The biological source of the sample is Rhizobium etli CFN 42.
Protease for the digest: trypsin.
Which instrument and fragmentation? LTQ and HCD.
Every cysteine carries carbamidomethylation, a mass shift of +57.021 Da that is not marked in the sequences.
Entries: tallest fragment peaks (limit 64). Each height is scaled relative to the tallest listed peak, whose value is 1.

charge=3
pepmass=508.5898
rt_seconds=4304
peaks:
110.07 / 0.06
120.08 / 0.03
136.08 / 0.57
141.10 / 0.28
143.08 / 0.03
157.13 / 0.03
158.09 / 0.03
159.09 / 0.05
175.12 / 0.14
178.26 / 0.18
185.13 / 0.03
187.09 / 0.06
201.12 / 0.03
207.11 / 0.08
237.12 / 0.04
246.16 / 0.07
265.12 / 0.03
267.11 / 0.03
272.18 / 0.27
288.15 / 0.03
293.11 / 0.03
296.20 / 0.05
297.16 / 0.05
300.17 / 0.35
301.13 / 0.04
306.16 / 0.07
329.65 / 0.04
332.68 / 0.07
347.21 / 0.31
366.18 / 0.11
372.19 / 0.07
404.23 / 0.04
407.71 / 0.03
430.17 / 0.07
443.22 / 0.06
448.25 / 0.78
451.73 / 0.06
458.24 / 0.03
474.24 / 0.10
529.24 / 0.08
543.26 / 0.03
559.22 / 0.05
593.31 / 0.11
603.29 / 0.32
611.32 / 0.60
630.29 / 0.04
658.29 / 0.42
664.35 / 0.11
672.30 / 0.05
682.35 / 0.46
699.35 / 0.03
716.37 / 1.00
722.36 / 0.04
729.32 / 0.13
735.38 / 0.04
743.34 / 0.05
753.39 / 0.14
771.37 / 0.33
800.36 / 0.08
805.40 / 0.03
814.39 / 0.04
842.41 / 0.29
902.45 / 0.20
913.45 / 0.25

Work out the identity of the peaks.
- y1 +R, 175.12
- y2 +A, 246.16
- y3 +T, 347.21
- y4 +T, 448.25
- y5 +Y, 611.32
- y5++, 306.16
- y6 +A, 682.35
- y7 +A, 753.39
- b3 +VEH, 366.18
- b4 +Y, 529.24
- b5 +E, 658.29
- b5++, 329.65
- b6 +I, 771.37
- b7 +A, 842.41
- b8 +A, 913.45
- y1-NH3, 158.09
- y5-H2O, 593.31
- y5-H2O++, 297.16
- y6-H2O, 664.35
- y6-H2O++, 332.68
- y7-H2O, 735.38
- a2, 201.12
- a5, 630.29
- internal-AA, 143.08
- internal-IA-CO, 157.13
- internal-IA, 185.13
- internal-YT-CO, 237.12
- internal-YT, 265.12
- internal-EH, 267.11
- internal-YE, 293.11
- internal-HY, 301.13
- internal-EHY, 430.17
- internal-HYEI, 543.26
- internal-EHYE, 559.22
- imm. H, 110.07
- imm. Y, 136.08

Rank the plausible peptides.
{"VEHYEIAAYTTAR": 0.99}
Probably mixed in: IWLEQNGR, 2+, precursor 508.27. Ions: b2 300.17, y4 474.24, y5 603.29, y6 716.37, y7 902.45